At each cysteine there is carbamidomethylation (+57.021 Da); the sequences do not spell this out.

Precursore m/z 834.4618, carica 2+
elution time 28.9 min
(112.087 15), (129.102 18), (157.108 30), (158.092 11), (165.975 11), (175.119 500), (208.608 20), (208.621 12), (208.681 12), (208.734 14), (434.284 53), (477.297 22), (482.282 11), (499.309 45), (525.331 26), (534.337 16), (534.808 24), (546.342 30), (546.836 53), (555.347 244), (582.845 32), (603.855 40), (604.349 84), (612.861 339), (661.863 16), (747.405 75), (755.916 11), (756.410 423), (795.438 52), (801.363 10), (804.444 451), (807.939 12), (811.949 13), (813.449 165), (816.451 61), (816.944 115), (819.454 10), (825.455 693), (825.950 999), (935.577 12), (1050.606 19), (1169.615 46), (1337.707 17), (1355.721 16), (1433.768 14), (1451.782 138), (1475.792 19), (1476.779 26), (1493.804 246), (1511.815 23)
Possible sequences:
- LSQDDLEIVRPARR: strong
Modifications: none
Elemental formula: C70H122N24O23
Precursor mass error: -1.4 ppm
Backbone bonds with an ion: 6 of 13
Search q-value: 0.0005
Protein: Titin (TTN, Q8WZ42)
Position in protein: 32983-32996
Taxon: Homo sapiens
Interpreted peaks:
825.950,prec-17^2+
825.455,prec-18^2+
175.119,y1
612.861,y10^2+
1493.804,b13
555.347,y9^2+
604.349,y10-17^2+
747.405,b13^2+
434.284,y7^2+
546.836,y9-17^2+
1169.615,b10
499.309,y4
603.855,y10-18^2+
157.108,y1-18
546.342,y9-18^2+
1476.779,b13-17
1475.792,b13-18
1337.707,b12
661.863,y11-17^2+
112.087,imm R-17
158.092,y1-17
482.282,y4-17
801.363,b7

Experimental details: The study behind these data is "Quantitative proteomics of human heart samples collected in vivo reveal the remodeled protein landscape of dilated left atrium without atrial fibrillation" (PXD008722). Sample from Homo sapiens. Cleavage enzyme: trypsin. The peptide ions were fragmented by HCD; the mass spectrometer was Q Exactive.